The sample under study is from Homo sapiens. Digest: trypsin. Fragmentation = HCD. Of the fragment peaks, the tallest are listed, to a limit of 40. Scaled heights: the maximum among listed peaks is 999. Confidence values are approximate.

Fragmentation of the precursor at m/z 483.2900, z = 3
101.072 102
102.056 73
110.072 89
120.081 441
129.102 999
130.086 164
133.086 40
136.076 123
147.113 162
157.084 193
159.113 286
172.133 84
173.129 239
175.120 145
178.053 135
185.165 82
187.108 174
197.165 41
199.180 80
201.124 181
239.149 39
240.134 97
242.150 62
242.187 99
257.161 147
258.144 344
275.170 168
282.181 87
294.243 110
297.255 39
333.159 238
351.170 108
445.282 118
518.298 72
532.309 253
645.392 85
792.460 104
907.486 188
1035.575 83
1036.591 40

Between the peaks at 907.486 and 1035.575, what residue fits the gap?
A difference of 128.089 is observed; it matches lysine (K), residue mass 128.095.

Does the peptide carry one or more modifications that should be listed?
No modification to report.

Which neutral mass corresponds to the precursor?
(m/z − 1.00728) × 3 = 1446.848 Da.

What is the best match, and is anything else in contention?
1) LSVLKDFLSGIQK	99%

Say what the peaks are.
[(101.072, "Q immonium"), (120.081, "F immonium"), (129.102, "y1-H2O"), (130.086, "y1-NH3"), (147.113, "y1"), (159.113, "internal SV-CO"), (173.129, "a2"), (187.108, "internal SV"), (201.124, "b2"), (242.150, "internal IQ"), (242.187, "internal LK"), (257.161, "y2-H2O"), (258.144, "y2-NH3"), (275.170, "y2"), (282.181, "b3-H2O"), (445.282, "y4"), (518.298, "y9^2+"), (532.309, "y5"), (645.392, "y6"), (792.460, "y7"), (907.486, "y8"), (1035.575, "y9")]

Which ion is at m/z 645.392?
m/z 645.392, ion y6, the last 6 residues (LSGIQK), charge 1+.